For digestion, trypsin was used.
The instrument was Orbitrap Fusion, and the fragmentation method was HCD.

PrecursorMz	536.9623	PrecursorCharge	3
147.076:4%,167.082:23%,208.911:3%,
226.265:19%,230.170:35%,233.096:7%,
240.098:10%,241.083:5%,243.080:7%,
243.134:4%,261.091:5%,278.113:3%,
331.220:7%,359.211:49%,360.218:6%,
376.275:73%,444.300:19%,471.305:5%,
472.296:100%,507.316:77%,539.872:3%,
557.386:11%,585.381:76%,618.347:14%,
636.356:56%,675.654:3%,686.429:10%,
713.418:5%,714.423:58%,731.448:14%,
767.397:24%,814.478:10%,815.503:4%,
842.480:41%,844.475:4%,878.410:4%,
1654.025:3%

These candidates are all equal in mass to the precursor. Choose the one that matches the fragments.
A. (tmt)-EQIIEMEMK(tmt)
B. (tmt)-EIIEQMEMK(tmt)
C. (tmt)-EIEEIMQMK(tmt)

The peptide is (tmt)-EIIEQMEMK(tmt) (B). How many b and y ions match? 6 for A, 9 for B and 4 for C.

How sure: 99%
Peak assignments:
tag ion	230.170
ME-CO internal	233.096
ME-H2O internal	243.080
IE internal	243.134
ME internal	261.091
a1	331.220
b1	359.211
y1	376.275
a2	444.300
b2	472.296
y2	507.316
a3	557.386
b3	585.381
y3-H2O	618.347
y3	636.356
a4	686.429
b4	714.423
y4	767.397
b5	842.480